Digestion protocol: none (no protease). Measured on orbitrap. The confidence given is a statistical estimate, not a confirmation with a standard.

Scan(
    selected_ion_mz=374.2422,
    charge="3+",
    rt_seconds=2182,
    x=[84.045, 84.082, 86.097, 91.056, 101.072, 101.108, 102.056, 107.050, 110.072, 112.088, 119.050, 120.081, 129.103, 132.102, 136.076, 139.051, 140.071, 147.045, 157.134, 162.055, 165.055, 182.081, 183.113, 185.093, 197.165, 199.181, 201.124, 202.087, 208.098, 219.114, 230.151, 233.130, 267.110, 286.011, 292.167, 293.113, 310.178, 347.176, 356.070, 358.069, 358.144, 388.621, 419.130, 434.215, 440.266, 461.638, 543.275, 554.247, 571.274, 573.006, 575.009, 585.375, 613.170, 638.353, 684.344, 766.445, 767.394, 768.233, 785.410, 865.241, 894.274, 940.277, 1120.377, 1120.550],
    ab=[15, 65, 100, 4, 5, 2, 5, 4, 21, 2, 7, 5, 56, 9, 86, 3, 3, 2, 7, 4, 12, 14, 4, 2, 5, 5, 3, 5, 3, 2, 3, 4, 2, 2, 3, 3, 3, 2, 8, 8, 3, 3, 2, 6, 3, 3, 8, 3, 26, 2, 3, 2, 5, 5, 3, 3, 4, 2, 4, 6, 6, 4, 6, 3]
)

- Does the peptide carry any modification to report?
  Modifications to report: none.

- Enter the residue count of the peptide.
  Peptide length = 9 residues.

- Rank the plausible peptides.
  KLLKVQTKY (0.99)

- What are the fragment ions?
  84.045 imm(Q-NH3)
84.082 imm(K-NH3)
86.097 imm(L/I)
101.072 imm(Q)
101.108 a1
136.076 imm(Y)
182.081 y1
292.167 y2-H2O
310.178 y2
440.266 y7²⁺
638.353 y5
766.445 y6

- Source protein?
  Striatin-interacting protein 1 (STRIP1, Q5VSL9), residues 715 to 723.

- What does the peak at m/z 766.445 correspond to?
  The peak at m/z 766.445 belongs to y6, i.e. the last 6 residues (KVQTKY), charge 1+.